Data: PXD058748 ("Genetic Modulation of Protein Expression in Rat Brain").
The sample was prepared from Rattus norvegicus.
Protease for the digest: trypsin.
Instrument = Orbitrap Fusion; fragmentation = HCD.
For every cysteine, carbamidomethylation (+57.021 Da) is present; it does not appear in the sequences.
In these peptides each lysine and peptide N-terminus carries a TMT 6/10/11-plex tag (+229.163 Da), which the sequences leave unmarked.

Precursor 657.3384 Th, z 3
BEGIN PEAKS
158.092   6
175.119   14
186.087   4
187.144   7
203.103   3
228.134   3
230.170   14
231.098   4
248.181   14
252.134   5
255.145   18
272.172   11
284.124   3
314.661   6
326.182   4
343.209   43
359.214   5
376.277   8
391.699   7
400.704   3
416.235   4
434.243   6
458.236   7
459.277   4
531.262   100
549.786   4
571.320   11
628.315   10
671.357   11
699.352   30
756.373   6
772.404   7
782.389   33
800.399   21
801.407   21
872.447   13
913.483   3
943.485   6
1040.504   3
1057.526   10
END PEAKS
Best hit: EGDPATINAATEIDAPR (firm)
Mods: only the fixed ones
Backbone bonds with an ion: 15 of 16
Observed mass: 1968.993 Da
Order not shown by the fragments: T11-E12
Ions assigned: 175.119 [y1], 272.172 [y2], 343.209 [y3], 458.236 [y4], 571.320 [y5], 801.407 [y7], 872.447 [y8], 943.485 [y9], 1057.526 [y10], 359.214 [b1], 416.235 [b2], 531.262 [b3], 628.315 [b4], 699.352 [b5], 800.399 [b6], 913.483 [b7], 158.092 [y1-NH3], 255.145 [y2-NH3], 326.182 [y3-NH3], 1040.504 [y10-NH3], 782.389 [b6-H2O], 671.357 [a5], 772.404 [a6], 186.087 [int NA], 203.103 [int TE-CO], 228.134 [int IN], 231.098 [int TE], 284.124 [int DPA], 230.170 [cleaved tag]